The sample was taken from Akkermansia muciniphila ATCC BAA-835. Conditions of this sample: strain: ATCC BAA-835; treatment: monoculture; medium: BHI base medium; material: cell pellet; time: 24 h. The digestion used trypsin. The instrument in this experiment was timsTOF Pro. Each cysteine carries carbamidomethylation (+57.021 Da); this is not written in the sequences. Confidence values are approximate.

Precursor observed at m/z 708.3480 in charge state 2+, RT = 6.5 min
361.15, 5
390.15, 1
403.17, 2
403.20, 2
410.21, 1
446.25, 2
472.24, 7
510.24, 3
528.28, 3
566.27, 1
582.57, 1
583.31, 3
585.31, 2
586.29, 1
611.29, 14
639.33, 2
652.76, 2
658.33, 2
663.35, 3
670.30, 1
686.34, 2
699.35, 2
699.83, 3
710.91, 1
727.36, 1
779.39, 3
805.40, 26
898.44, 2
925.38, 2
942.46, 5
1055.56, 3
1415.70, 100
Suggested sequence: TCVLHPASHTHR (prob. 0.90)
Modified residues: only the fixed ones | Chemical formula: C59H94N22O17S | Mass error: -5.2 ppm | Intensity explained: 79% | Cleavages seen: 4 of 11 | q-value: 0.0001 | Protein match: O-acetylhomoserine/O-acetylserine sulfhydrylase (Amuc_0790, B2UQ89) | Taxon: Akkermansia muciniphila | Residues the ladder does not order: T1-V3, P6-A7, S8-R12
What each peak is: 805.40: y_7, 403.20: y_7²⁺, 942.46: y_8, 1055.56: y_9, 528.28: y_9²⁺, 361.15: b_3, 611.29: b_5, 779.39: b_7, 699.35: precursor-H2O²⁺, 699.83: precursor-NH3²⁺, 1415.70: precursor